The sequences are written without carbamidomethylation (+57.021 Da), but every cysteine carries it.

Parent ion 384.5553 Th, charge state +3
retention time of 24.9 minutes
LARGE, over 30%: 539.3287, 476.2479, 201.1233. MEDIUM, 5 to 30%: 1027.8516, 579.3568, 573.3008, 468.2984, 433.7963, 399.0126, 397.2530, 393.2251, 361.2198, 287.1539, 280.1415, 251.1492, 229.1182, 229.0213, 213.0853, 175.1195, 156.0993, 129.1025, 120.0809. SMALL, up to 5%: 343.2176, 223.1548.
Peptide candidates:
1. KHLLSPDVSR, 90%
PTMs: none; Formula: C50H86N16O15; Intensity explained: 22%; Cleavages seen: 4 of 9; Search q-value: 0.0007; From protein: Voltage-dependent R-type calcium channel subunit alpha-1E (CACNA1E, Q15878); Residues: 2090-2099; Protein's organism: Homo sapiens; Measured neutral mass: 1150.644 Da; Order not shown by the fragments: K1-S5, V8-S9
Fragment assignments: 476.2479 = y4+, 573.3008 = y5+, 361.2198 = y3+, 287.1539 = y5++, 175.1195 = y1+

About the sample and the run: The origin of the sample is Homo sapiens. Sample conditions: material: frontal cortex; clinical group: Alzheimer's disease. Proteolysis was carried out with trypsin. Fragmentation by HCD; spectra measured on Orbitrap Eclipse.